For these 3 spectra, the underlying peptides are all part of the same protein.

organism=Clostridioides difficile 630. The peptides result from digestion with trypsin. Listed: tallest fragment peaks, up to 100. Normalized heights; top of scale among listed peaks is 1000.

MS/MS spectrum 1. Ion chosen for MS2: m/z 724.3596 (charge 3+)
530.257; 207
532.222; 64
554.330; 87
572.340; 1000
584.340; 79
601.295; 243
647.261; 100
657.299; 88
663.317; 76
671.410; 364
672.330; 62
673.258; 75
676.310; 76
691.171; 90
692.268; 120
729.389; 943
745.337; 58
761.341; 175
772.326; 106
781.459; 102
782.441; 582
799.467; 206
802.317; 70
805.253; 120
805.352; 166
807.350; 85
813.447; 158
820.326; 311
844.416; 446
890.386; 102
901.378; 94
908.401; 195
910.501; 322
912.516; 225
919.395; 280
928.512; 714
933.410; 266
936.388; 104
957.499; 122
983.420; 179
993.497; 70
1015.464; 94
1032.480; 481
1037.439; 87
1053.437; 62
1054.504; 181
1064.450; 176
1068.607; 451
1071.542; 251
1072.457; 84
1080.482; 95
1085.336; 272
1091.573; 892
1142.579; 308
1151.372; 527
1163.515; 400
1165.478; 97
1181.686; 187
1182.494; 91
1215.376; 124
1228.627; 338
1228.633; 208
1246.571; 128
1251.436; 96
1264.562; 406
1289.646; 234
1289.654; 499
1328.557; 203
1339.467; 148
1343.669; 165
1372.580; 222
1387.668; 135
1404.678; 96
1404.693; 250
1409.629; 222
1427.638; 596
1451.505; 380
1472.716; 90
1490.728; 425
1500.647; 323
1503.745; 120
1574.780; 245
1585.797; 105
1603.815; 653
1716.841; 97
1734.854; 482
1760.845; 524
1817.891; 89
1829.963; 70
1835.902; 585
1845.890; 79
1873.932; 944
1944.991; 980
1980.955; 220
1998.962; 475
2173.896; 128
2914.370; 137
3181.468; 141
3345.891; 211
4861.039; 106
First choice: ATYTMIFDHYEQVPASVAK (firm, 99%)
Peak identities: y6-H2O+ = 554.330, y6+ = 572.340, b6-H2O+ = 663.317, y7+ = 671.410, y12++ = 672.330, y8-H2O+ = 781.459, y8-NH3+ = 782.441, y8+ = 799.467, y9-H2O+ = 910.501, y9+ = 928.512, b9+ = 1080.482, y10+ = 1091.573, y11+ = 1228.633, y12+ = 1343.669, b11+ = 1372.580, y13-H2O+ = 1472.716, y13+ = 1490.728, b12+ = 1500.647, y14-H2O+ = 1585.797, y14+ = 1603.815, y15-H2O+ = 1716.841, y15+ = 1734.854, y16-H2O+ = 1817.891, y16+ = 1835.902, y17-H2O+ = 1980.955, y17+ = 1998.962

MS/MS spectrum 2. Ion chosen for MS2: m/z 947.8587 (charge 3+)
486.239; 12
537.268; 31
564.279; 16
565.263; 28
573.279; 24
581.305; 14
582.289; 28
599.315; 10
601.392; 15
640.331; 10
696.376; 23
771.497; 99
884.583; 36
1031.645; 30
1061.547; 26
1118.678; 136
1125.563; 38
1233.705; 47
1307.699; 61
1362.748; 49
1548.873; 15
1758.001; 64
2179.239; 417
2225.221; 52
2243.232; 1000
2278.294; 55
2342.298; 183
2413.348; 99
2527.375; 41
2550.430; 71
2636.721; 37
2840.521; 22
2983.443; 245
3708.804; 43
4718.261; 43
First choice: LNSNAVPM(ox)QLPIGKEDSFIGIIDLLK (firm, 98%)
Peak identities: int. PM(ox)QL = 486.239, b6-H2O+ = 581.305, b6-NH3+ = 582.289, b6+ = 599.315, y5+ = 601.392, int. PIGKED = 640.331, b7+ = 696.376, y7+ = 771.497, y8+ = 884.583, y9+ = 1031.645, y10+ = 1118.678, y11+ = 1233.705, y24++ = 1307.699, y12+ = 1362.748, y16+ = 1758.001, y20-CH4SO+ = 2179.239, y20-H2O+ = 2225.221, y20+ = 2243.232, y21-CH4SO+ = 2278.294, y21+ = 2342.298, y22+ = 2413.348, y23+ = 2527.375

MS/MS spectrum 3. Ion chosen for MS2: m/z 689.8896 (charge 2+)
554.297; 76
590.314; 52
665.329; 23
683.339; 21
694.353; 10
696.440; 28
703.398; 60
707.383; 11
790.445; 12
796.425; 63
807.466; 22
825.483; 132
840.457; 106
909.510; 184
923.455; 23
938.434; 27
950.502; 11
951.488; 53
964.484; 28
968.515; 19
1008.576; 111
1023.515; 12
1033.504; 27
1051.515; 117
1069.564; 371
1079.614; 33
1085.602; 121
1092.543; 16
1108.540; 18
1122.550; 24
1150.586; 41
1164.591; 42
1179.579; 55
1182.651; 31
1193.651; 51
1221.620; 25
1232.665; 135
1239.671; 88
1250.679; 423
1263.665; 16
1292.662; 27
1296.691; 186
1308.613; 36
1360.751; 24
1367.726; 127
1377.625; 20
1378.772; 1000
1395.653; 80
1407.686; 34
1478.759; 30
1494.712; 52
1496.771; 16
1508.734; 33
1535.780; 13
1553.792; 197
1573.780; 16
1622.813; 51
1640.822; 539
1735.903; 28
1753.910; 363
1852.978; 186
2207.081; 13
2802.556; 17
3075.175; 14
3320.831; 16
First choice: KGNAVLLEPYFK (firm, 99%)
Peak identities: y4+ = 554.297, y5-H2O+ = 665.329, y5+ = 683.339, b7+ = 696.440, y6+ = 796.425, b8-H2O+ = 807.466, b8+ = 825.483, y7+ = 909.510, y8+ = 1008.576, y9+ = 1079.614, b10+ = 1085.602, y10+ = 1193.651, b11+ = 1232.665, y11+ = 1250.679, prec+ = 1378.772

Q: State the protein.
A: Elongation factor G (fusA, Q18CF4).

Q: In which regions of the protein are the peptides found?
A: LNSNAVPMQLPIGKEDSFIGIIDLLK (155-180), KGNAVLLEPYFK (593-604), ATYTMIFDHYEQVPASVAK (664-682).

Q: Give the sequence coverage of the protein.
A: 8% (57 of 688 residues).